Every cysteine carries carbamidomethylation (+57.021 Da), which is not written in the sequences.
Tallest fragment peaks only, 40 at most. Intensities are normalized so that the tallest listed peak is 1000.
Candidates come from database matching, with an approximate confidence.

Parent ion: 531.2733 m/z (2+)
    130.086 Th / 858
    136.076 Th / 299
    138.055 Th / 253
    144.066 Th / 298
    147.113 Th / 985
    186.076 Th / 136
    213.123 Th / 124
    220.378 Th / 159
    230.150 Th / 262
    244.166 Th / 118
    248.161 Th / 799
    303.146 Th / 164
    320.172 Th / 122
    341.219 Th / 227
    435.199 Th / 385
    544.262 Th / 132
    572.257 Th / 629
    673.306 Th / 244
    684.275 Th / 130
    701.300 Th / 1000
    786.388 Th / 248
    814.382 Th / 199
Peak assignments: {"147.113": "y1 +K", "248.161": "y2 +T", "320.172": "b2 +YR", "435.199": "b3 +D", "572.257": "b4 +H", "701.300": "b5 +E", "814.382": "b6 +I", "130.086": "y1-NH3", "230.150": "y2-H2O", "303.146": "b2-NH3", "684.275": "b5-NH3", "544.262": "a4", "673.306": "a5", "786.388": "a6", "136.076": "Y immonium"}
Candidates, best first:
1. YRDHEITK | 0.99
Modified residues: none
Chemical formula: C46H72N14O15
Theoretical neutral mass: 1060.5302 Da
Mass error: +1.8 ppm
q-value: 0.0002
Organism: Equus caballus
Stretches of unproven order: Y1-R2

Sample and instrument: In terms of species, the sample is from Equus caballus. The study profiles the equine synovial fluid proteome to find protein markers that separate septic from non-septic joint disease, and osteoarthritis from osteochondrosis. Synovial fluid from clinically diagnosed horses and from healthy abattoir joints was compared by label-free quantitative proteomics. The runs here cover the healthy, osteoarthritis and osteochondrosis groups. Sample details: material: synovial fluid; health: osteochondrosis; extract: ProteoMiner low-abundance protein enrichment, on-bead tryptic digest. Enzyme used for proteolysis: trypsin. Instrument | Q Exactive.